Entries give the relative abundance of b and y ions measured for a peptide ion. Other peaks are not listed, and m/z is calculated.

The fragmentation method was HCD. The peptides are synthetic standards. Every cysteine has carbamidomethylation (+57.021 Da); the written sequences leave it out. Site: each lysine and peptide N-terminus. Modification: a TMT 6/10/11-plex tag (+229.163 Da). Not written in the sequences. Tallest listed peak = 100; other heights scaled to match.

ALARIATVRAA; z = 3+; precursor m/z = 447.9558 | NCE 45
161.092 ... 14 <y2>
301.207 ... 80 <b1>
317.193 ... 10 <y3>
321.218 ... 30 <b4++>
377.760 ... 4 <b5++>
413.279 ... 20 <b6++>
414.291 ... 100 <b2>
416.262 ... 16 <y4>
429.269 ... 6 <y8++>
463.803 ... 36 <b7++>
464.788 ... 7 <y9++>
485.328 ... 46 <b3>
513.337 ... 14 <b8++>
517.309 ... 47 <y5>
521.330 ... 11 <y10++>
588.346 ... 55 <y6>
701.430 ... 28 <y7>
926.598 ... 3 <b7>

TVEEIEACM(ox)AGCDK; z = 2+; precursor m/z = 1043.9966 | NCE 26
376.276 ... 100 <y1>
430.286 ... 27 <b2>
491.303 ... 9 <y2>
559.329 ... 9 <b3>
688.371 ... 31 <b4>
708.355 ... 25 <y4>
801.456 ... 43 <b5>
926.427 ... 14 <y6>
930.498 ... 53 <b6>
1001.535 ... 36 <b7>
1086.458 ... 12 <y7>
1157.495 ... 40 <y8>
1161.566 ... 11 <b8>
1286.538 ... 35 <y9>
1308.601 ... 9 <b9>
1379.638 ... 11 <b10>

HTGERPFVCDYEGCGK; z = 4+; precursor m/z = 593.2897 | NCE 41
297.168 ... 4 <y3++>
352.193 ... 2 <b7+++>
367.229 ... 8 <b1>
376.276 ... 20 <y1>
405.725 ... 6 <b5++>
433.297 ... 77 <y2>
454.251 ... 2 <b6++>
468.277 ... 2 <b2>
525.298 ... 1 <b3>
527.785 ... 17 <b7++>
577.319 ... 14 <b8++>
593.328 ... 30 <y3>
650.349 ... 30 <y4>
654.341 ... 3 <b4>
657.335 ... 7 <b9++>
714.848 ... 100 <b10++>
779.392 ... 6 <y5>
796.380 ... 6 <b11++>
810.442 ... 3 <b5>
860.901 ... 4 <b12++>
889.412 ... 2 <b13++>

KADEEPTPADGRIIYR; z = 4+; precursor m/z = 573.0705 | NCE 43
175.119 ... 28 <y1>
294.218 ... 4 <b1++>
329.736 ... 3 <b2++>
338.182 ... 7 <y2>
360.729 ... 2 <y5++>
387.250 ... 50 <b3++>
389.240 ... 100 <y6++>
446.754 ... 3 <y7++>
451.266 ... 15 <y3>
451.771 ... 26 <b4++>
516.292 ... 43 <b5++>
530.799 ... 11 <y9++>
564.350 ... 16 <y4>
564.819 ... 15 <b6++>
575.977 ... 3 <b12+++>
581.322 ... 2 <y10++>
587.428 ... 3 <b1>
615.343 ... 13 <b7++>
629.849 ... 11 <y11++>
658.465 ... 1 <b2>
694.370 ... 2 <y12++>
699.387 ... 1 <b9++>
705.721 ... 2 <b15+++>
756.901 ... 4 <b10++>
758.891 ... 3 <y13++>
773.492 ... 5 <b3>
777.473 ... 4 <y6>
851.923 ... 1 <y15++>
902.535 ... 3 <b4>
1031.577 ... 4 <b5>
1060.590 ... 1 <y9>
1229.678 ... 1 <b7>

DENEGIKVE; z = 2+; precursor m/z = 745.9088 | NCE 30
345.197 ... 54 <b1>
474.240 ... 32 <b2>
588.283 ... 15 <b3>
604.387 ... 30 <y3>
622.848 ... 100 <b7++>
672.382 ... 74 <b8++>
717.325 ... 27 <b4>
717.471 ... 5 <y4>
774.347 ... 14 <b5>
774.492 ... 24 <y5>
887.431 ... 14 <b6>
903.535 ... 5 <y6>
1017.578 ... 8 <y7>
1146.620 ... 8 <y8>

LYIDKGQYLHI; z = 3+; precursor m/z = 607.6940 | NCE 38
269.161 ... 52 <y2>
343.254 ... 12 <b1>
382.245 ... 3 <y3>
506.318 ... 11 <b2>
544.327 ... 2 <y7++>
546.347 ... 15 <b5++>
574.858 ... 14 <b6++>
619.402 ... 5 <b3>
638.887 ... 95 <b7++>
658.382 ... 2 <y9++>
720.419 ... 100 <b8++>
734.429 ... 11 <b4>
739.914 ... 1 <y10++>
776.961 ... 47 <b9++>
845.490 ... 1 <b10++>

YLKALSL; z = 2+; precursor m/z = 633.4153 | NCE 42
132.102 ... 3 <y1>
219.134 ... 10 <y2>
393.234 ... 100 <b1>
467.810 ... 81 <b4++>
506.318 ... 57 <b2>
524.352 ... 48 <b5++>
567.868 ... 14 <b6++>
760.513 ... 24 <y5>
863.576 ... 12 <b3>
873.597 ... 17 <y6>
934.613 ... 4 <b4>